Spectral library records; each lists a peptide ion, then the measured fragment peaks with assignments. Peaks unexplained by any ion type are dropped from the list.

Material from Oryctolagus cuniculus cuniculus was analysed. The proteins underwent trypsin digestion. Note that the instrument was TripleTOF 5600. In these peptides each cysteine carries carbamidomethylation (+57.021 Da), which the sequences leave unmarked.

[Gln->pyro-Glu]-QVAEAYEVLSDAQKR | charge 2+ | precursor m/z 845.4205
136.075 [98] imm Y
175.119 [61] y(1)
183.110 [33] a(2)
282.141 [53] b(3)
383.193 [33] a(4)
411.190 [90] b(4)
482.221 [74] b(5)
502.309 [100] y(4)
704.367 [56] y(6)
817.453 [78] y(7)
916.507 [64] y(8)
1045.555 [57] y(9)
1208.616 [53] y(10)
1279.661 [49] y(11)
Chance of being right: 99%

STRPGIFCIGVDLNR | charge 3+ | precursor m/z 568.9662
112.086 [5] imm R-NH3
120.081 [34] imm F
129.102 [11] internal GV-CO
133.043 [9] imm C(cam)
155.081 [4] internal PG
157.099 [6] internal GV
175.118 [14] y(1)
201.124 [15] internal DL-CO
228.134 [3] internal LN
229.119 [7] internal DL
241.128 [4] b(5)-H2O++
268.165 [6] internal PGI
308.106 [3] internal FC
328.166 [5] b(3)-NH3
345.189 [21] b(3)
385.218 [9] y(3)-NH3
402.247 [42] y(3)
415.232 [5] internal PGIF
471.265 [5] a(5)
482.235 [5] b(5)-NH3
499.263 [20] b(5)
500.252 [7] y(4)-NH3
517.273 [33] y(4)
584.352 [50] a(6)
595.327 [4] b(6)-NH3
612.349 [44] b(6)
616.342 [12] y(5)
656.344 [5] y(6)-NH3
673.360 [100] y(6)
731.418 [44] a(7)
759.415 [27] b(7)
786.445 [31] y(7)
891.457 [26] a(8)
919.447 [21] b(8)
946.476 [10] y(8)
1089.550 [3] b(10)
Chance of being right: 99%

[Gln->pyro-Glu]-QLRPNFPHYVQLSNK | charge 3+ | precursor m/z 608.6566
110.070 [49] imm H
120.081 [37] imm F
129.102 [42] y(1)-H2O
130.085 [24] y(1)-NH3
136.074 [26] imm Y
147.112 [11] y(1)
197.129 [17] a(2)
261.157 [10] y(2)
348.192 [11] y(3)
353.231 [16] a(3)
361.188 [10] b(6)-H2O++
381.227 [15] b(3)
400.203 [10] internal HYV
478.260 [11] b(8)-H2O++
487.259 [22] b(8)++
568.783 [12] b(9)++
592.323 [71] b(5)
711.395 [100] a(6)
739.388 [99] b(6)
973.512 [28] b(8)
Chance of being right: 99%

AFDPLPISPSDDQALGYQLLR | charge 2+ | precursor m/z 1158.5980
120.081 [17] imm F
175.120 [14] y(1)
191.120 [12] a(2)
242.151 [9] internal ALG
280.166 [14] internal PIS-H2O
298.179 [23] internal PIS
334.134 [26] b(3)
415.146 [17] internal PSDD
431.194 [42] b(4)
544.286 [20] b(5)
681.337 [14] y(12)-NH3++
738.381 [11] y(13)++
749.429 [37] y(6)
862.516 [12] y(7)
1044.601 [11] y(9)-NH3
1061.629 [56] y(9)
1176.649 [39] y(10)
1291.685 [14] y(11)
1378.705 [13] y(12)
1475.751 [100] y(13)
Chance of being right: 99%